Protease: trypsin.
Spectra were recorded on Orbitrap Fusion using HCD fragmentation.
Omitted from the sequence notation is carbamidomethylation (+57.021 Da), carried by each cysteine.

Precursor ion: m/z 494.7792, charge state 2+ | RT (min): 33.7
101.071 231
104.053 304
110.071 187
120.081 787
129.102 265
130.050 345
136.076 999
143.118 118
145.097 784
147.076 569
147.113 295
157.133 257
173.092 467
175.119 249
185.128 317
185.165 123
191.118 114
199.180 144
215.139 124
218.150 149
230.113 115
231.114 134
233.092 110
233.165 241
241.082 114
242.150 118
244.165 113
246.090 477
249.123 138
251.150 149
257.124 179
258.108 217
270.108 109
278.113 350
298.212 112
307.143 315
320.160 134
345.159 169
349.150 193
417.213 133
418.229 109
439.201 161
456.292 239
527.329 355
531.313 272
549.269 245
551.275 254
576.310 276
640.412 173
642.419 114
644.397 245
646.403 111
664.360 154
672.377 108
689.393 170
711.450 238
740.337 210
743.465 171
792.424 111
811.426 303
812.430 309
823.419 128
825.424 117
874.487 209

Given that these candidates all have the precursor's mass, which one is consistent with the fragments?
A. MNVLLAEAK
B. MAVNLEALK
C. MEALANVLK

A
Matching the b and y ions to the spectrum gives 8 for A, 1 for B and 1 for C.

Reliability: 99%
Peak identities: b2 = 246.090; imm(M) = 104.053; y1 = 147.113; y5 = 531.313; y1-H2O = 129.102; y6 = 644.397; y7 = 743.465; b3 = 345.159; y2 = 218.150; b8-NH3 = 825.424; y4 = 418.229